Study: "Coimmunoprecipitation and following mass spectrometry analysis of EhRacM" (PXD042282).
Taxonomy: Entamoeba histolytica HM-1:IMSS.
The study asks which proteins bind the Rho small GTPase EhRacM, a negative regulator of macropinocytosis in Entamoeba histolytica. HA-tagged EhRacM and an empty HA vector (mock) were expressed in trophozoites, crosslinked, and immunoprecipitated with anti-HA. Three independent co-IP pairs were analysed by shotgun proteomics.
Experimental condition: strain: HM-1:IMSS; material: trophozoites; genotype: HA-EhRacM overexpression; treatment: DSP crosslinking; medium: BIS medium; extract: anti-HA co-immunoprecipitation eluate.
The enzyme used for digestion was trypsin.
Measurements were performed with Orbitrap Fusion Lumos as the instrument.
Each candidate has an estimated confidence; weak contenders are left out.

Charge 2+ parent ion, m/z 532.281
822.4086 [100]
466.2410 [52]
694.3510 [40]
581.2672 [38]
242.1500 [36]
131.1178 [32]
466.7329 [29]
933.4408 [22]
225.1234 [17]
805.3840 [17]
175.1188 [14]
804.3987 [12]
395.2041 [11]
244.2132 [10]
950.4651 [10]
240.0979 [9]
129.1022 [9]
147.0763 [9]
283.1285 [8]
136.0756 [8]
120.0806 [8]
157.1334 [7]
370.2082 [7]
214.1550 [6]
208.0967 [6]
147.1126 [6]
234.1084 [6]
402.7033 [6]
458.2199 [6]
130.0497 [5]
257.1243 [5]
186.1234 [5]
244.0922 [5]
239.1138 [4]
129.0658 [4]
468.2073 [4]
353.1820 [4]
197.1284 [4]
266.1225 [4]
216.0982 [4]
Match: IQQLDAGYR
Probability: 0.99
Next best: none
PTMs: none | Formula: C46H74N14O15 | Species: Entamoeba histolytica | Precursor neutral mass: 1062.547 Da | Order taken from the database: G7-Y8
Interpreted peaks: y1+ (175.1188); y3+ (395.2041); y4+ (466.2410); y5+ (581.2672); y6+ (694.3510); y7+ (822.4086); y8+ (950.4651); b2+ (242.1500); b3+ (370.2082); y7-H2O+ (804.3987); y7-NH3+ (805.3840); y7-H2O++ (402.7033); y8-NH3+ (933.4408); y8-H2O++ (466.7329); b2-NH3+ (225.1234); b3-NH3+ (353.1820); a2+ (214.1550); AG internal (129.0658); DAG internal (244.0922); QQ internal (257.1243); imm. Y (136.0756)